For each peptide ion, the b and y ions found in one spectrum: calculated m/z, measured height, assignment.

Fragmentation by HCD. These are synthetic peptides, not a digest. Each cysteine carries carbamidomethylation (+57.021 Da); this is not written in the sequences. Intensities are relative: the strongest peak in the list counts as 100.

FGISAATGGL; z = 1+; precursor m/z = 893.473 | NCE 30
132.102|23.73 y1
189.123|40.67 y2
205.097|35.60 b2
246.145|62.70 y3
318.181|40.67 b3
347.193|100.00 y4
405.213|50.83 b4
418.230|81.35 y5
476.250|61.04 b5
489.267|33.89 y6
547.287|50.83 b6
576.299|33.89 y7
648.335|30.52 b7
705.357|16.94 b8
762.378|23.73 b9

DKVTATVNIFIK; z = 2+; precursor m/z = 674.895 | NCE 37
147.113|100.00 y1
244.129|98.39 b2
260.197|55.57 y2
343.198|87.30 b3
407.265|60.30 y3
444.245|14.28 b4
520.349|23.80 y4
616.330|12.70 b6
634.392|22.22 y5
715.398|4.76 b7
733.461|15.87 y6
829.441|19.04 b8
834.508|28.56 y7
905.545|25.39 y8
942.525|9.52 b9
1006.593|76.17 y9
1105.662|28.56 y10

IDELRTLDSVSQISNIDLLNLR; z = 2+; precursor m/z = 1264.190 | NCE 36
175.119|26.00 y1
229.118|12.00 b2
288.203|8.00 y2
358.161|14.00 b3
402.246|8.00 y3
515.330|4.00 y4
627.346|8.00 b5
628.414|100.00 y5
728.394|18.01 b6
743.441|8.00 y6
841.478|4.00 b7
856.525|2.00 y7
956.505|74.02 b8
970.568|2.00 y8
1043.537|4.00 b9
1057.600|14.00 y9
1085.613|28.00 y19²⁺
1142.605|8.00 b10
1150.134|50.00 y20²⁺
1170.684|4.00 y10
1229.637|4.00 b11
1298.743|8.00 y11
1357.696|8.00 b12
1385.775|12.00 y12
1470.780|6.00 b13
1484.843|2.00 y13
1571.875|46.00 y14
1671.855|10.00 b15
1686.902|4.00 y15
1799.986|2.00 y16
1899.966|14.00 b17
1901.034|14.00 y17

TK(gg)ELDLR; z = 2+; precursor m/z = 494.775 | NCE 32
175.119|9.00 y1
288.203|100.00 y2
344.193|10.00 b2
403.230|11.00 y3
444.251|10.00 y6²⁺
473.235|7.00 b3
516.314|21.00 y4
586.320|2.00 b4
645.357|91.99 y5
701.346|6.00 b5
887.495|7.00 y6

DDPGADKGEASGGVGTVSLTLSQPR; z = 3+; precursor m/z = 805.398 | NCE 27
175.119|7.00 y1
231.061|4.00 b2
272.172|40.99 y2
385.135|2.00 b4
400.230|24.00 y3
456.173|6.00 b5
487.262|39.99 y4
500.793|3.00 y9²⁺
550.728|3.00 b12²⁺
579.239|15.00 b13²⁺
600.346|30.00 y5
628.773|15.00 b14²⁺
657.284|11.00 b15²⁺
699.294|23.00 b7
701.394|62.99 y6
707.808|16.00 b16²⁺
757.342|5.00 b17²⁺
800.858|4.00 b18²⁺
814.478|30.00 y7
857.400|2.00 b19²⁺
885.358|4.00 b9
901.510|100.00 y8
907.924|6.00 b20²⁺
956.396|6.00 b10
980.011|3.00 y20²⁺
1000.579|20.00 y9
1007.982|3.00 b22²⁺
1043.428|3.00 b11
1101.626|7.00 y10
1157.471|18.01 b13
1158.648|21.00 y11
1256.539|13.00 b14
1313.560|4.00 b15
1414.608|4.00 b16
1513.677|3.00 b17

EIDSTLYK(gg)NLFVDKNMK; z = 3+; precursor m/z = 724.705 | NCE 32
147.113|49.00 y1
243.134|23.00 b2
278.153|28.00 y2
358.161|16.00 b3
392.196|46.00 y3
520.291|50.98 y4
635.318|70.02 y5
675.864|54.98 y10²⁺
734.387|91.02 y6
757.395|85.99 y11²⁺
813.937|60.99 y12²⁺
864.461|41.99 y13²⁺
881.455|100.00 y7
907.977|50.00 y14²⁺
965.491|98.00 y15²⁺
994.539|54.00 y8
1108.582|75.98 y9
1350.720|25.00 y10
1513.783|18.01 y11

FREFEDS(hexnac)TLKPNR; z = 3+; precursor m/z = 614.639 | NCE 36
175.119|24.00 y1
257.658|6.00 y4²⁺
304.177|6.00 b2
314.200|3.00 y5²⁺
386.215|100.00 y3
433.219|4.00 b3
514.310|37.99 y4
580.288|6.00 b4
627.394|25.00 y5
709.330|17.00 b5
728.441|7.00 y6
824.357|75.00 b6

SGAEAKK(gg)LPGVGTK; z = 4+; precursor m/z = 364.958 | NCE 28
145.061|32.01 b2
147.113|28.00 y1
153.095|1.00 y3²⁺
216.098|13.00 b3
248.160|10.00 y2
279.666|43.99 y6²⁺
305.182|66.99 y3
336.208|5.00 y7²⁺
345.140|6.00 b4
404.250|24.00 y4
416.178|5.00 b5
438.258|10.00 y12³⁺
461.272|38.99 y5
521.324|4.00 y9²⁺
527.288|3.00 b10²⁺
556.843|12.00 y10²⁺
558.325|100.00 y6
621.364|12.00 y11²⁺
656.883|2.00 y12²⁺
671.409|8.00 y7
685.394|3.00 y13²⁺
899.495|2.00 b8
913.547|3.00 y8